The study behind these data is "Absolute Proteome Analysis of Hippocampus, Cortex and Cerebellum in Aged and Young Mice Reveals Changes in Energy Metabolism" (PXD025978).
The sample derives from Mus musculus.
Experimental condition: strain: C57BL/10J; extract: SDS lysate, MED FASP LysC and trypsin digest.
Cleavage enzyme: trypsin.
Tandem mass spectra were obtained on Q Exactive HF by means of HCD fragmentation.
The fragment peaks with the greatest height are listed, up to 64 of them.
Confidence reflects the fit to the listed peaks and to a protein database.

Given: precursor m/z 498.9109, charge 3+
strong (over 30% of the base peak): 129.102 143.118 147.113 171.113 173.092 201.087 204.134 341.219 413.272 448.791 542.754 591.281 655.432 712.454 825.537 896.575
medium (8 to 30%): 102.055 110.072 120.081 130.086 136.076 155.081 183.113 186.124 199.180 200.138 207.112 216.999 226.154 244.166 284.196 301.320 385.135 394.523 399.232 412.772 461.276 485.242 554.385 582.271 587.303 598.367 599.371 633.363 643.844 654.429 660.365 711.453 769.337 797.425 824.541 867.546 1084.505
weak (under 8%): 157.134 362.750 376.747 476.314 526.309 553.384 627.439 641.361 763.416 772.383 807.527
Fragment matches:
y1 +K 147.113
y2 +G 204.134
y5 +SGL 461.276
y7 +AQ 660.365
y8 +H 797.425
y10(2+) +GD 485.242
y11 +N[+0.9840] 1084.505
y11(2+) 542.754
y12(2+) +P 591.281
y12(3+) 394.523
b2 +AE 201.087
y1-H2O 129.102
y1-NH3 130.086
y2-H2O 186.124
y12-H2O(2+) 582.271
a2 173.092
internal PN[+0.9840]GD 385.135
imm. E 102.055
imm. H 110.072
Rank 1: AELPN[+0.9840]GDHAQSGLGK
Confidence: 0.99
PTMs: deamidation on N5; Theoretical neutral mass: 1493.7110 Da; Protein match: Brefeldin A-inhibited guanine nucleotide-exchange protein 2 (Arfgef2, A2A5R2); Protein positions: 248-262; Taxon: Mus musculus; Precursor neutral mass: 1493.711 Da